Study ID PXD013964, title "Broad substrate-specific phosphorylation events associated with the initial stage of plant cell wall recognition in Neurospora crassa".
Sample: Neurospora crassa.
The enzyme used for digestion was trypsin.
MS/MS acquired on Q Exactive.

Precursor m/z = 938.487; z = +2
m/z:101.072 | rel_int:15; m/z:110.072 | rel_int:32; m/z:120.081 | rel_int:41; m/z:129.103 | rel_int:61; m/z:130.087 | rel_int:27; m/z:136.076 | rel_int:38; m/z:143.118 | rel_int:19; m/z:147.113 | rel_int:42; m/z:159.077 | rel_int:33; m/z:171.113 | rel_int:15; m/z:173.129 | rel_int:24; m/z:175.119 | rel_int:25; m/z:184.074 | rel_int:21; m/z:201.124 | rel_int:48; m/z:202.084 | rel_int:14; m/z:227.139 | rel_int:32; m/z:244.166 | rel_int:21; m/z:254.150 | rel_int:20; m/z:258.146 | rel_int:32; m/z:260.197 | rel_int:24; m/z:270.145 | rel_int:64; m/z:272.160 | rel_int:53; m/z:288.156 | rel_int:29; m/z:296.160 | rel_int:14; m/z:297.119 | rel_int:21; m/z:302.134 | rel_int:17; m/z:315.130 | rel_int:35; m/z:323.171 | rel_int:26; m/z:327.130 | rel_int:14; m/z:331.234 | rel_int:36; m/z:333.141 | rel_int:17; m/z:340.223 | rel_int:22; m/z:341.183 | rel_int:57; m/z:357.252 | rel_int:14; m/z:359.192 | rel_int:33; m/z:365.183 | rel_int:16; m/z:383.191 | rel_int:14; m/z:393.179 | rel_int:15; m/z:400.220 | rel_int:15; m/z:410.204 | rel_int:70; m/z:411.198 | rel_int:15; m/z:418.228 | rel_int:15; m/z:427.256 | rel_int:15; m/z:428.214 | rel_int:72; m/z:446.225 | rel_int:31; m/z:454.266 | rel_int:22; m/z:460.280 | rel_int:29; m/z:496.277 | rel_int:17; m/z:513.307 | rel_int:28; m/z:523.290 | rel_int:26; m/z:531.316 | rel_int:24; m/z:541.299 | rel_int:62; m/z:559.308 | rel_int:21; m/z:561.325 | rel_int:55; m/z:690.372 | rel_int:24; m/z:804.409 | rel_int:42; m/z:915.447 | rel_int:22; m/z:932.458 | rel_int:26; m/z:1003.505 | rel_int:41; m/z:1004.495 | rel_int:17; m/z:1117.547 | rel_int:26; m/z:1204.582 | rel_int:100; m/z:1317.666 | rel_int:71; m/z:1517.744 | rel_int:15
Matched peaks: y1 at 147.113, y2 at 260.197, y3 at 331.234, y4 at 460.280, y5 at 561.325, y6 at 690.372, y7 at 804.409, y9 at 1003.505, y10 at 1117.547, y11 at 1204.582, y12 at 1317.666, b2 at 159.077, b3 at 272.160, b4 at 359.192, b5 at 446.225, b6 at 559.308, y1-H2O at 129.103, y1-NH3 at 130.087, y8-NH3 at 915.447, b3-H2O at 254.150, b4-H2O at 341.183, b5-H2O at 428.214, b6-H2O at 541.299, a3 at 244.166, a5 at 418.228, a6 at 531.316, int(GI-CO) at 143.118, int(GI) at 171.113, int(IS-CO) at 173.129, int(IS) at 201.124, int(SN) at 202.084, int(GIS) at 258.146, int(ISS-H2O) at 270.145, int(ISS) at 288.156, int(TEA) at 302.134, immonium Q at 101.072
Plausible peptides:
1. TGISSIISNAQNETEALK (99%)
Species: Neurospora crassa
Residues the ladder does not order: T1-G2, A10-Q11